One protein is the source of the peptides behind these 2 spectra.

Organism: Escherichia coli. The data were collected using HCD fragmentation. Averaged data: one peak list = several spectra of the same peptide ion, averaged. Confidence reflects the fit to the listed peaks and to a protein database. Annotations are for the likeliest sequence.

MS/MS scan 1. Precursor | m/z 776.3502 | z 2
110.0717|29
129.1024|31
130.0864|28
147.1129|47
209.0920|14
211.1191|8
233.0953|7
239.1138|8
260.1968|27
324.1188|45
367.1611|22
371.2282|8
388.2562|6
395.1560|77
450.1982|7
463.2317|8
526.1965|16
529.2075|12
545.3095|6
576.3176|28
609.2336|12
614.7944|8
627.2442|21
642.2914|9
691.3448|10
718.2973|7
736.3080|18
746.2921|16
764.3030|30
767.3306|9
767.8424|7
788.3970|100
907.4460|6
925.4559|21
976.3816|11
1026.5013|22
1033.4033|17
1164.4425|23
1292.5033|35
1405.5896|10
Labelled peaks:
147.1129 → y(1)
260.1968 → y(2)
388.2562 → y(3)
576.3176 → y(5)
691.3448 → y(6)
788.3970 → y(7)
925.4559 → y(8)
463.2317 → y(8)^2+
1026.5013 → y(9)
614.7944 → y(11)^2+
209.0920 → b(2)
324.1188 → b(3)
395.1560 → b(4)
526.1965 → b(5)
627.2442 → b(6)
764.3030 → b(7)
976.3816 → b(9)
1033.4033 → b(10)
1164.4425 → b(11)
1292.5033 → b(12)
1405.5896 → b(13)
129.1024 → y(1)-H2O
130.0864 → y(1)-NH3
371.2282 → y(3)-NH3
907.4460 → y(8)-H2O
609.2336 → b(6)-H2O
746.2921 → b(7)-H2O
367.1611 → a(4)
736.3080 → a(7)
767.8424 → precursor-NH3^2+
211.1191 → internal TH-CO
233.0953 → internal MT
239.1138 → internal TH
529.2075 → internal PDGMQ
642.2914 → internal PDGMQI
110.0717 → imm(H)
Top candidate: Q(pyro)PDAMTHPDGMQIK
Est. probability: 99%

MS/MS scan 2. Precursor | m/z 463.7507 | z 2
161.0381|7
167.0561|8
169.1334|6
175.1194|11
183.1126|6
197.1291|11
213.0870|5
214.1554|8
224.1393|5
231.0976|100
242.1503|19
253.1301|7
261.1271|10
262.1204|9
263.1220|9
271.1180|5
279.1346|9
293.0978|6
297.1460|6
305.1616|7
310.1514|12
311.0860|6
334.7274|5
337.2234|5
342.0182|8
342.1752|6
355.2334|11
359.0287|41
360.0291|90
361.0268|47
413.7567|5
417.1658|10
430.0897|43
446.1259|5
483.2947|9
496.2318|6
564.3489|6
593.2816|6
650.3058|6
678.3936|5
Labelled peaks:
231.0976 → y(2)
242.1503 → b(2)
355.2334 → b(3)
483.2947 → b(4)
213.0870 → y(2)-H2O
224.1393 → b(2)-H2O
337.2234 → b(3)-H2O
564.3489 → b(5)-H2O
678.3936 → b(6)-H2O
214.1554 → a(2)
342.1752 → internal QVN
Top candidate: QLIQVNPD
Est. probability: 99%

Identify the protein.
DNA-binding transcriptional dual regulator CRP (crp, P0ACJ8).

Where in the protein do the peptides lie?
QLIQVNPD (105-112), QPDAMTHPDGMQIK (154-167).

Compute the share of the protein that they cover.
22 of the 210 residues, or 10%.